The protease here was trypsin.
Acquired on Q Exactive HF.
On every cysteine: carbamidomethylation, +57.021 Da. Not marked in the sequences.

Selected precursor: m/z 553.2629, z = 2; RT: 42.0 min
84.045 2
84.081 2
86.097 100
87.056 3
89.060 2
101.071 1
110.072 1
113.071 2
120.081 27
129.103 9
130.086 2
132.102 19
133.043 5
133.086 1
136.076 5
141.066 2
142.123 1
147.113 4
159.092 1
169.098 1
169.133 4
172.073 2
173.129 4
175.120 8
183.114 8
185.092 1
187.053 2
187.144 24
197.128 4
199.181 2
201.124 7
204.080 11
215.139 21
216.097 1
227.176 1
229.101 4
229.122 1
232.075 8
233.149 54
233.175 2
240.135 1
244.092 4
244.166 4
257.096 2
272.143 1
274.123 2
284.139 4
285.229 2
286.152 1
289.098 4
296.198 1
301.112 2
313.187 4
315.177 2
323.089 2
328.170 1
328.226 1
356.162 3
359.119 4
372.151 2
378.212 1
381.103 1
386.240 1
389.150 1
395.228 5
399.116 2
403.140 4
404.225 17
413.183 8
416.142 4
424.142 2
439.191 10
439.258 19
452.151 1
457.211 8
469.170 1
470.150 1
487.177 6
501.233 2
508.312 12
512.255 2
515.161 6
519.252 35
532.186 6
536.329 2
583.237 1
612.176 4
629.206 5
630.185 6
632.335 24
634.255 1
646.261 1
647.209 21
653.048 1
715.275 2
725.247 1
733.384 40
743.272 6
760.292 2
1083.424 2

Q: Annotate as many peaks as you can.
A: 132.102: y_1 +L, 233.149: y_2 +T, 232.075: b_2 +CA, 289.098: b_3 +G, 403.140: b_4 +N, 532.186: b_5 +E, 647.209: b_6 +D, 760.292: b_7 +I, 215.139: y_2-H2O, 328.226: y_3-H2O, 515.161: b_5-NH3, 630.185: b_6-NH3, 743.272: b_7-NH3, 133.043: a_1, 204.080: a_2, 172.073: GN internal, 199.181: II-CO internal, 216.097: NE-CO internal, 227.176: II internal, 244.092: NE internal, 301.112: GNE internal, 359.119: NED internal, 372.151: AGNE internal, 416.142: GNED internal, 84.045: imm E-H2O, 86.097: imm L/I, 87.056: imm N

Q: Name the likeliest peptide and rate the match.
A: CAGNEDIITL
Confidence: near certain

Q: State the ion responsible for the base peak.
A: The peak at m/z 86.097 comes from imm L/I, that is, the immonium ion of leucine or isoleucine.

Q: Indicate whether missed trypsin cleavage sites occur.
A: None were missed.

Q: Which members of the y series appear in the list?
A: y1 and y2.